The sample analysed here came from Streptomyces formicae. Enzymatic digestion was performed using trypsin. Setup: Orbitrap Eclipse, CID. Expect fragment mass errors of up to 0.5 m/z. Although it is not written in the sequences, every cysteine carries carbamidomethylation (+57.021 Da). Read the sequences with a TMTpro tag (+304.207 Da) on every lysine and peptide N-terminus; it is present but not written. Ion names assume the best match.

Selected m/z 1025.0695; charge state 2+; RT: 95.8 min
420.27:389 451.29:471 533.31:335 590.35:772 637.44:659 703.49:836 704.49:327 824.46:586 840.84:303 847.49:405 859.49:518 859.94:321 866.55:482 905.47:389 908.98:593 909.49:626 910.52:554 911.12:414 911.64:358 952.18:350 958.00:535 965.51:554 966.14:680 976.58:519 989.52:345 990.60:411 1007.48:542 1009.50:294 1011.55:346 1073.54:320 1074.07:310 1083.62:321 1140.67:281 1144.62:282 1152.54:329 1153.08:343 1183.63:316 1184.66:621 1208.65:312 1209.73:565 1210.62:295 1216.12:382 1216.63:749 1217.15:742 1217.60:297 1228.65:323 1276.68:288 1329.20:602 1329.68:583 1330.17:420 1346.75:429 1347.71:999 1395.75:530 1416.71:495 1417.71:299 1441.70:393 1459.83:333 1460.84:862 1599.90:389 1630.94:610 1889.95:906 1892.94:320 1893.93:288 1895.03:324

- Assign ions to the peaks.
  m/z 451.29: y1 +K
m/z 637.44: y2 +W
m/z 1011.55: y5 +TSW
m/z 1183.63: y7 +TA
m/z 1346.75: y8 +Y
m/z 1459.83: y9 +I
m/z 420.27: b1 +D
m/z 590.35: b3 +AV
m/z 703.49: b4 +I
m/z 866.55: b5 +Y
m/z 704.49: b4 isotope

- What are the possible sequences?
  DAVIYTATSWWK
Est. probability: 99%

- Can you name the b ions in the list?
  b1, b3, b4 and b5.

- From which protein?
  Lysozyme (KY5_5424c, A0A291QFQ6), residues 199 to 210.

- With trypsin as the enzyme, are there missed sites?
  Missed cleavages: none.

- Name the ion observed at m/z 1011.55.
  The signal at m/z 1011.55 is annotated y5: the last 5 residues (TSWWK), charge 1+.